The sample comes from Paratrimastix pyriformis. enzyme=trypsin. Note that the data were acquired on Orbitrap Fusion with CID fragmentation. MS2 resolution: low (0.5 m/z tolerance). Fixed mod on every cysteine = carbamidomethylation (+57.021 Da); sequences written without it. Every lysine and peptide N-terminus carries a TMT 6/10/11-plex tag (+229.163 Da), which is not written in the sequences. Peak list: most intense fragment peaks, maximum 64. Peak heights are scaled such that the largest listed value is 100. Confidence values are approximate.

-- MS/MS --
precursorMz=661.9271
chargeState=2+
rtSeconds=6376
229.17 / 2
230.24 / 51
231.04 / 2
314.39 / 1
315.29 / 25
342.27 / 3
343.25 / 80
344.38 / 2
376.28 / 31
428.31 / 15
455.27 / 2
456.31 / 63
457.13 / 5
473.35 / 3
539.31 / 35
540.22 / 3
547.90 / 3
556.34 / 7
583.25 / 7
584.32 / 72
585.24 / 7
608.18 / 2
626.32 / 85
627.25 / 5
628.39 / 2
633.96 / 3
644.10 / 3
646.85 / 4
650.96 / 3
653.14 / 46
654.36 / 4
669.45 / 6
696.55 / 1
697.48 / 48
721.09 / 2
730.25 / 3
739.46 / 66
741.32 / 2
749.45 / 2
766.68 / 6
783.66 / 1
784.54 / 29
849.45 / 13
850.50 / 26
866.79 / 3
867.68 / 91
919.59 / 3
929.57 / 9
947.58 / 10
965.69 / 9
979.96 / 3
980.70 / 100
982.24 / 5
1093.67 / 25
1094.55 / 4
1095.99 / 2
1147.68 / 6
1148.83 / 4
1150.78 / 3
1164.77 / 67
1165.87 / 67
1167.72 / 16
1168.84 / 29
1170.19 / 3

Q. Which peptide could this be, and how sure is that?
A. {"LIQLSYK": "near certain"}

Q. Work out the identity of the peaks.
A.
315.29: a1
343.25: b1
376.28: y1
428.31: a2
456.31: b2
457.13: b2 13C
539.31: y2
540.22: y2 13C
556.34: a3
584.32: b3
585.24: b3 13C
626.32: y3
627.25: y3 13C
653.14: prec-H2O²⁺
669.45: a4
697.48: b4
739.46: y4
784.54: b5
849.45: y5-H2O
850.50: y5-NH3
867.68: y5
919.59: a6
929.57: b6-H2O
947.58: b6
980.70: y6

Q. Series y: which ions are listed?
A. y1, y2, y3, y4, y5 and y6.

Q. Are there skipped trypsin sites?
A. Missed sites: 0.

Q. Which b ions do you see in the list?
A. b1, b2, b3, b4, b5 and b6.

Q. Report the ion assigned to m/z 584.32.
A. The ion b3 accounts for m/z 584.32: the first 3 residues (LIQ), charge 1+.